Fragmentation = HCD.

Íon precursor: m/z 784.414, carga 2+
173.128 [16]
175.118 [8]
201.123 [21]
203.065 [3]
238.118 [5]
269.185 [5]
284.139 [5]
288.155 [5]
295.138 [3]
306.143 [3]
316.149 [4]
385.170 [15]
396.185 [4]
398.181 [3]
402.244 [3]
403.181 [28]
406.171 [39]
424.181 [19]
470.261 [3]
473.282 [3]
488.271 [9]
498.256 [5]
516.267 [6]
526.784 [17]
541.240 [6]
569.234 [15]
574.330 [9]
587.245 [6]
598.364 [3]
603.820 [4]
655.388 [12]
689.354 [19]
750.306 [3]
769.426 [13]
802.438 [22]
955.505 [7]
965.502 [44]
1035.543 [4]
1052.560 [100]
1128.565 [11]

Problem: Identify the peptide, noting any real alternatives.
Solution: SLSDIPWNGPVGAVR
P(correct): 0.99
Runners-up: none close

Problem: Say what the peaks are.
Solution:
| m/z | ion |
|---|---|
| 173.128 | a2 |
| 175.118 | y1 |
| 201.123 | b2 |
| 203.065 | internal SD |
| 284.139 | internal PW |
| 288.155 | b3 |
| 316.149 | internal LSD |
| 385.170 | b4-18 |
| 398.181 | internal PWN |
| 402.244 | y4 |
| 403.181 | b4 |
| 488.271 | a5 |
| 498.256 | b5-18 |
| 516.267 | b5 |
| 526.784 | y10(2+) |
| 598.364 | y6 |
| 655.388 | y7 |
| 769.426 | y8 |
| 955.505 | y9 |
| 1035.543 | y10-17 |
| 1052.560 | y10 |

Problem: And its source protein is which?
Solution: Polyribonucleotide nucleotidyltransferase 1, mitochondrial (PNPT1, Q8TCS8), residues 178 to 192.

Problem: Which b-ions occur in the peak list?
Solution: b2, b3, b4 and b5.